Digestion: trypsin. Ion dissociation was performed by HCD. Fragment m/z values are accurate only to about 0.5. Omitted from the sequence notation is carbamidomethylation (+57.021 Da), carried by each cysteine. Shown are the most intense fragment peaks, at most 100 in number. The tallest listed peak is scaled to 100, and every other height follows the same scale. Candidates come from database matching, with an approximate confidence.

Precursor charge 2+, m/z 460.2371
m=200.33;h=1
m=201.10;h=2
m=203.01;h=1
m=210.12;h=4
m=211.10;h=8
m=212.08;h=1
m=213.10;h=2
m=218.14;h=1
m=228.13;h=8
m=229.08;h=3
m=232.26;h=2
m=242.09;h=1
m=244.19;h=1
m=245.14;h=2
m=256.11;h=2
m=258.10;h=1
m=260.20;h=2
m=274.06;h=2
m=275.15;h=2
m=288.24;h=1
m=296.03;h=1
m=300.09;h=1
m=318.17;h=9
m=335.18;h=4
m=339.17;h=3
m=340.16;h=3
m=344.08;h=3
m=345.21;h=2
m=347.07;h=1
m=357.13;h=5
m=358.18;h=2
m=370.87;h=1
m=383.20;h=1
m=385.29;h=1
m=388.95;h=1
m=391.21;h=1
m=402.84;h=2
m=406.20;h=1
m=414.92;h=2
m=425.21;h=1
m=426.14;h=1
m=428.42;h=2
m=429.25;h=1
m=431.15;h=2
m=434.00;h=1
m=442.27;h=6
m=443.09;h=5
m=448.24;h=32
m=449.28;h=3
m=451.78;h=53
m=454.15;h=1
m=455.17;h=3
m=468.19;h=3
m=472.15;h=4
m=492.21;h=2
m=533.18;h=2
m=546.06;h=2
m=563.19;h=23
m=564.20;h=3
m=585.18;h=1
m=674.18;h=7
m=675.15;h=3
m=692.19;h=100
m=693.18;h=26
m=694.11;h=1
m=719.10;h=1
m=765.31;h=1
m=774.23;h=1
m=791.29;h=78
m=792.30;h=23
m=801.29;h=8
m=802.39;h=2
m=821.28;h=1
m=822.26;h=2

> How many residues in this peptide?
7 amino acid residues.

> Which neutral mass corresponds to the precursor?
918.460 Da. Working: subtract the proton mass 1.00728 from the m/z, then multiply by 2.

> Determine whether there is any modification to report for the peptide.
No, there is none to report.

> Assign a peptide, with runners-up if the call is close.
* KVEDICR - near certain

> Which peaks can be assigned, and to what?
210.12 b2-H2O+, 211.10 b2-NH3+, 228.13 b2+, 318.17 y2-NH3+, 335.18 y2+, 339.17 b3-H2O+, 340.16 b3-NH3+, 357.13 b3+, 358.18 b3+ isotope, 448.24 y3+, 449.28 y3+ isotope, 455.17 b4-NH3+, 472.15 b4+, 563.19 y4+, 564.20 y4+ isotope, 674.18 y5-H2O+, 692.19 y5+, 693.18 y5+ isotope, 791.29 y6+, 792.30 y6+ isotope

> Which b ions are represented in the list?
b2, b3 and b4.